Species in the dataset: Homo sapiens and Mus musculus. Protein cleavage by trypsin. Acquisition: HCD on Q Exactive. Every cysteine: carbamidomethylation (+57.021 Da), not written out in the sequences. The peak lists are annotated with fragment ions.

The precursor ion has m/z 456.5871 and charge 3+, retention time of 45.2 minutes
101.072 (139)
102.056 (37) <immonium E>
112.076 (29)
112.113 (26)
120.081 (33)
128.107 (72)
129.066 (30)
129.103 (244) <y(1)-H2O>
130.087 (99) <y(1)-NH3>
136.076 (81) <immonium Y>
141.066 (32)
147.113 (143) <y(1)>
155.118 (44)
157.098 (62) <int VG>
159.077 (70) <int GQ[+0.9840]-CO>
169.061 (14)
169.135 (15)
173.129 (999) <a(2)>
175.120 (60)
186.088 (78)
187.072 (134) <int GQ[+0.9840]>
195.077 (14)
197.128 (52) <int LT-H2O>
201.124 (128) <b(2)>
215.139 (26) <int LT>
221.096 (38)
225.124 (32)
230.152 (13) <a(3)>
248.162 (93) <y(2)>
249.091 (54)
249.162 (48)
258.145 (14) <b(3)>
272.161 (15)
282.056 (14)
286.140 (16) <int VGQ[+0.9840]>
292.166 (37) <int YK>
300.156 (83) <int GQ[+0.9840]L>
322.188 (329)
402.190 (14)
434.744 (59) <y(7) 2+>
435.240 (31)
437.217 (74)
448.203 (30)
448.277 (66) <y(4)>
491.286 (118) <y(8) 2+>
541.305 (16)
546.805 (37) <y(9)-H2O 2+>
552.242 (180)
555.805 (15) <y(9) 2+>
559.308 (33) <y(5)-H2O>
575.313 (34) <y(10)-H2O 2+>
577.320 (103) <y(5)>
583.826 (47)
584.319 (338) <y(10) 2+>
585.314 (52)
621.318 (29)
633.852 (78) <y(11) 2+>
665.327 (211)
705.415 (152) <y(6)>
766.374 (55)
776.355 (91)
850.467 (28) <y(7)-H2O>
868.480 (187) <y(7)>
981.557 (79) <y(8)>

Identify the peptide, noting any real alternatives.
TVGQ[+0.9840]LYKESLTK (99%)

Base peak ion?
The ion at m/z 173.129 is a(2), corresponding to the first 2 residues (TV), charge 1+, minus CO.

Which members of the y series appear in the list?
y1, y2, y4, y5, y6, y7, y8, y9, y10 and y11.